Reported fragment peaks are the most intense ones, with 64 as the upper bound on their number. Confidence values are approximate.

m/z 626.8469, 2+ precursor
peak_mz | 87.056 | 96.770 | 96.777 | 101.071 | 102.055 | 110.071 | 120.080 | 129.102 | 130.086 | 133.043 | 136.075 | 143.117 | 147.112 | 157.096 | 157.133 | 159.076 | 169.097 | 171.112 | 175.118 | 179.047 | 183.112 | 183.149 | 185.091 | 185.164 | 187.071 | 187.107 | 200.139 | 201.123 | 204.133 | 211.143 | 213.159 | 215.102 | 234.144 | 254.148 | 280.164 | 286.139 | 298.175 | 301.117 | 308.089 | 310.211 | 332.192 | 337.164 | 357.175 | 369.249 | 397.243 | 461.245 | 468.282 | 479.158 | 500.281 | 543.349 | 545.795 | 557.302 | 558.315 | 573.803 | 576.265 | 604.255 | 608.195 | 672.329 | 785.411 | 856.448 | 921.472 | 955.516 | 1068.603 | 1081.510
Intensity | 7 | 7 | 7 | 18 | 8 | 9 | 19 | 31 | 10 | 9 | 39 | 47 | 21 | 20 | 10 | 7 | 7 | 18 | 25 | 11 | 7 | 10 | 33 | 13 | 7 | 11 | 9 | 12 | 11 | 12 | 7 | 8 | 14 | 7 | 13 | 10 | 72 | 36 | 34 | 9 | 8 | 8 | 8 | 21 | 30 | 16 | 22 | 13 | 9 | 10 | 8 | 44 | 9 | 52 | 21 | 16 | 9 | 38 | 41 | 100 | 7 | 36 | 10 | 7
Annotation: y1+ +K = 147.112, y2+ +G = 204.133, y4+ +GA = 332.192, y6+ +PA = 500.281, y7+ +G = 557.302, y8+ +D = 672.329, y9+ +I = 785.411, y10+ +A = 856.448, y11+ +V = 955.516, y12+ +L = 1068.603, b2+ +SP = 185.091, b3+ +L = 298.175, b4+ +V = 397.243, b5+ +A = 468.282, y1-H2O+ = 129.102, y1-NH3+ = 130.086, y2-NH3+ = 187.107, b3-H2O+ = 280.164, a2+ = 157.096, a4+ = 369.249, int(VA-CO) = 143.117, int(PA) = 169.097, int(VA) = 171.112, int(PL-CO) = 183.149, int(LV-CO) = 185.164, int(PL) = 211.143, int(LV) = 213.159, int(IDG) = 286.139, int(PLV) = 310.211, int(AIDG) = 357.175
Ranking:
#1 SPLVAIDGPAGAGK [0.99]
Molecular formula: C55H93N15O18
Calculated mass: 1251.6823 Da
Precursor error: -2.4 ppm
Explained intensity: 60%
Bond coverage: 10 of 13
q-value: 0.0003
Order not fixed by the main ion series: S1-P2, P9-A10, G11-A12

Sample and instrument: Sample conditions: organism: Synechococcus; treatment: cyanophage infection. enzyme=trypsin. The instrument was Q Exactive, and the fragmentation method was HCD.